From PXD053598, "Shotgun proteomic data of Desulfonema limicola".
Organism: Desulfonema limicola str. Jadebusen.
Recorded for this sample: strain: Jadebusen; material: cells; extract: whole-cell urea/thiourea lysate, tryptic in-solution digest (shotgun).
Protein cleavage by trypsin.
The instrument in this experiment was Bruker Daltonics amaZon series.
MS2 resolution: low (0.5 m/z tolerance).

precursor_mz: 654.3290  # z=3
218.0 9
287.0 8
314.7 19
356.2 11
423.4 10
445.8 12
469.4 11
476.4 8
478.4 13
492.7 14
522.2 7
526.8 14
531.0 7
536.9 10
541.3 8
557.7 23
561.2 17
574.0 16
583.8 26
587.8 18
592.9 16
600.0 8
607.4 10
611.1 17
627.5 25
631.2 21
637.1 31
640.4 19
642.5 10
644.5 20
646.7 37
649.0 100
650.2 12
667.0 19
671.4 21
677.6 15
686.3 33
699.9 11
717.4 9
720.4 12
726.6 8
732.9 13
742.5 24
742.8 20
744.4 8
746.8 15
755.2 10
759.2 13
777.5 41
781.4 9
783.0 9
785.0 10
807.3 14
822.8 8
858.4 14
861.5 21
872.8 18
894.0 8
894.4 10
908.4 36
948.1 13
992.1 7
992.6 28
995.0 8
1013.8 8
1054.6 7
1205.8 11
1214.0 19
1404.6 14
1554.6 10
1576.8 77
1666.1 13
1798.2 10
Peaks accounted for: y7 = 777.5 | b17^2 = 908.4 | b13^2 = 686.3 | b6 = 627.5 | b14^2 = 742.5 | b16^2 = 872.8 | y11^2 = 611.1 | y10^2 = 561.2 | b11^2 = 592.9 | y14^2 = 746.8 | b15^2 = 807.3 | y4 = 478.4 | y8^2 = 445.8 | b3 = 356.2 | b4 = 469.4 | y2 = 218.0 | b10-17 = 1054.6
Proposed peptide: LNQIGTLTETLDAIEMAK [0.99]
PTMs: none
Calculated monoisotopic mass: 1960.0187 Da
Bond coverage: 12 of 17
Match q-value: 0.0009
From protein: Enolase (eno, A0A975BAD1)
Protein positions: 338-355
Precursor neutral mass: 1959.965 Da